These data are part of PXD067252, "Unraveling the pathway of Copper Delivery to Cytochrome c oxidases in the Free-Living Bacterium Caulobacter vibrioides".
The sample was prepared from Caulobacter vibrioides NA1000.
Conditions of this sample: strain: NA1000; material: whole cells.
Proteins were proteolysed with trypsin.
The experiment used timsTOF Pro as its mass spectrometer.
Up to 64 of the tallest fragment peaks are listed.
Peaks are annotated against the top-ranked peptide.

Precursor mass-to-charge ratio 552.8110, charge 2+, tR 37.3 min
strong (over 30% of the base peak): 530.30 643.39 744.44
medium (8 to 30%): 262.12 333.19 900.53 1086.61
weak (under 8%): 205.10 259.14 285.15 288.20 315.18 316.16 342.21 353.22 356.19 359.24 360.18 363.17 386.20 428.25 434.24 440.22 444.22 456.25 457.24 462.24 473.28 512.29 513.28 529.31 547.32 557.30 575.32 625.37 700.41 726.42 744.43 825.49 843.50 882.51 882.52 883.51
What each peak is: {"744.44": "y7", "530.30": "y5", "643.39": "y6", "900.53": "y9", "262.12": "b3", "843.50": "y8", "473.28": "y4", "462.24": "b5", "557.30": "b6-H2O", "547.32": "a6", "882.52": "y9-H2O", "444.22": "b5-H2O", "825.49": "y8-H2O", "513.28": "y5-NH3", "434.24": "a5", "575.32": "b6", "359.24": "y3", "205.10": "b2", "285.15": "int(LGN)", "342.21": "y3-NH3", "288.20": "y2", "456.25": "y4-NH3"}
Proposed sequence: GFGVTLGNALR (confident)
Elemental formula: C49H81N15O14; Monoisotopic mass: 1103.6087 Da; Precursor error: -1.2 ppm; Cleavages seen: 8 of 10; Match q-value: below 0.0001; Source protein: DNA-directed RNA polymerase subunit alpha (rpoA, B8H4F8); Protein positions: 37-47; Protein's organism: Caulobacter vibrioides; Neutral mass: 1103.607 Da; Residues the ladder does not order: G1-F2, L10-R11